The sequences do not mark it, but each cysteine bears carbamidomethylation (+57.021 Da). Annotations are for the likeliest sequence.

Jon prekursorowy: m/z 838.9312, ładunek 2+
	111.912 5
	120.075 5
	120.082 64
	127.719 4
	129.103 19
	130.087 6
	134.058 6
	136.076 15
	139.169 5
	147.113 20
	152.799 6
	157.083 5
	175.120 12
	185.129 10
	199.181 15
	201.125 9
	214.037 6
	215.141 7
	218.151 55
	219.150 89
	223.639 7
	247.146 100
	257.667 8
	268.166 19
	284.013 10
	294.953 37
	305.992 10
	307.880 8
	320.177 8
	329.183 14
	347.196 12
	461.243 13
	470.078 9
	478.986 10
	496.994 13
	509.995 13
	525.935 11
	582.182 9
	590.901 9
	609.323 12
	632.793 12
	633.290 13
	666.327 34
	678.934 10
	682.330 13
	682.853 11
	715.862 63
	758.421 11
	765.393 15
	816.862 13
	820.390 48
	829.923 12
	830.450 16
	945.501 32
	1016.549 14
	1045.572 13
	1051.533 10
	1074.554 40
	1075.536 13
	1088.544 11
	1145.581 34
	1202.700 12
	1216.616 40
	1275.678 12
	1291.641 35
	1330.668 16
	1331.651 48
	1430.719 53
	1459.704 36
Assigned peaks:
| m/z | ion |
|---|---|
| 247.146 | b2 |
| 219.150 | a2 |
| 120.082 | imm(F) |
| 715.862 | y13(2+) |
| 218.151 | y2 |
| 1430.719 | y13 |
| 1331.651 | y12 |
| 1074.554 | y9 |
| 1216.616 | y11 |
| 1459.704 | b13 |
| 666.327 | y12(2+) |
| 1145.581 | y10 |
| 945.501 | y8 |
| 147.113 | y1 |
| 129.103 | y1-H2O |
| 1330.668 | b12 |
| 765.393 | y14(2+) |
| 329.183 | y3-H2O |
| 461.243 | b4 |
| 829.923 | p-H2O(2+) |
| 347.196 | y3 |
| 1088.544 | b10 |
| 201.125 | y2-NH3 |
| 130.087 | y1-NH3 |
Candidate: FVVDAAEAERLEEAK, 99%
Molecular formula: C73H117N19O26
Calculated mass: 1675.8417 Da
Error: +3.7 ppm
Bonds covered: 11 of 14
Source protein: ADP-ribosylation factor-like protein 4D (ARL4D, P49703)
Protein positions: 99-113
Species: Homo sapiens
Measured neutral mass: 1675.848 Da

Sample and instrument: Sample: Homo sapiens. Fragmented using HCD.